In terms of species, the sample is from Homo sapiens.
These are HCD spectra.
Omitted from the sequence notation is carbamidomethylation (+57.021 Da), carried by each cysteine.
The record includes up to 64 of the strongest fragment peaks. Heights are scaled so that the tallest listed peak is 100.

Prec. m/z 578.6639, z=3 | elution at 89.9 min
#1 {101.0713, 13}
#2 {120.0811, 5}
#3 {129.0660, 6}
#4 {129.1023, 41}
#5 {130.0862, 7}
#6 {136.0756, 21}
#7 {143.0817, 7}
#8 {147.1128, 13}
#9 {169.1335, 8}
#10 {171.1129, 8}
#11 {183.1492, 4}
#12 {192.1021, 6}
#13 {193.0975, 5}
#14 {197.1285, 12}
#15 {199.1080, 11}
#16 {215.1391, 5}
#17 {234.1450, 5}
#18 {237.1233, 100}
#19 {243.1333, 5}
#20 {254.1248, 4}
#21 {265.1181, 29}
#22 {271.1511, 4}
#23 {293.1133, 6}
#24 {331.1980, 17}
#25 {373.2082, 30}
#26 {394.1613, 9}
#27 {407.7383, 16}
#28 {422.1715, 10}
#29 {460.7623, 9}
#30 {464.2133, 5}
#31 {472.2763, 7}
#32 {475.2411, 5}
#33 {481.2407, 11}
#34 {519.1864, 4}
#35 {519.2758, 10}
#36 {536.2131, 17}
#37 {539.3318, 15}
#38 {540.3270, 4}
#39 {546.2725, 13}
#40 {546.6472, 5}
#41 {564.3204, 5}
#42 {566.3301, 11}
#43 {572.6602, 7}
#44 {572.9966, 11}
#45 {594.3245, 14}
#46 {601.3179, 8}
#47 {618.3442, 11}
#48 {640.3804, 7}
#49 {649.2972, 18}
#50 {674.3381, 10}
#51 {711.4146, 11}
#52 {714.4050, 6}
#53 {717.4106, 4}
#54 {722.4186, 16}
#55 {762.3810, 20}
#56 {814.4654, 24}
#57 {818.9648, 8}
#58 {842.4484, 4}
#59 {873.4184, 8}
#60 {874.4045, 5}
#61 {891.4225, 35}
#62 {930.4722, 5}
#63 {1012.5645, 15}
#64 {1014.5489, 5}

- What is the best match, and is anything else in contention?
  PPTANIKPTPVVSTPSK - 99%

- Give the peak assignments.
  129.1023 = y1-H2O, 814.4654 = y8, 331.1980 = y3, 407.7383 = y8²⁺, 722.4186 = b7, 1012.5645 = y10, 594.3245 = b6, 147.1128 = y1, 572.9966 = parent-H2O³⁺ isotope, 618.3442 = y6, 566.3301 = a6, 481.2407 = b5, 519.2758 = y5, 460.7623 = b9²⁺, 818.9648 = y16²⁺, 601.3179 = y6-NH3, 130.0862 = y1-NH3, 572.6602 = parent-H2O³⁺, 464.2133 = b5-NH3, 234.1450 = y2, 717.4106 = y7
Probably co-isolated: NRFGAQQDTIEVPEK, 3+, precursor 577.96. Ions: 271.1511 = b2, 373.2082 = y3, 472.2763 = y4, 475.2411 = b4, 674.3381 = b6, 714.4050 = y6, 930.4722 = y8